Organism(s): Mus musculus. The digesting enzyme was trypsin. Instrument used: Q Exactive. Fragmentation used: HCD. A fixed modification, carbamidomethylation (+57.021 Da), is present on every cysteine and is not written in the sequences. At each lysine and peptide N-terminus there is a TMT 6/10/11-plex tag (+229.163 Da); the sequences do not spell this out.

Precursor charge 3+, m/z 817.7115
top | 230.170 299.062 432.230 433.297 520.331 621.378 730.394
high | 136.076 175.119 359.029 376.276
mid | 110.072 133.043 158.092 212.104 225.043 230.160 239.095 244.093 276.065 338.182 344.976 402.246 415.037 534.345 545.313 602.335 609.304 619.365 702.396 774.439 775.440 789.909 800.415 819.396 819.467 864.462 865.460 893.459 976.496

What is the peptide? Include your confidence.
{"SDIGQYTCDCGTDQTSGK": 0.99}

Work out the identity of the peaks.
133.043 imm. C(cam); 136.076 imm. Y; 230.170 cleaved tag; 244.093 internal DQ; 276.065 internal CD; 376.276 y1; 432.230 b2; 433.297 y2; 520.331 y3; 545.313 b3; 602.335 b4; 621.378 y4; 702.396 a5; 730.394 b5; 864.462 y6; 865.460 a6; 893.459 b6; 976.496 b7-H2O

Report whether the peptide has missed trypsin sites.
No missed cleavages.

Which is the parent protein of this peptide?
Titin (Ttn, A2ASS6), residues 13871 to 13888.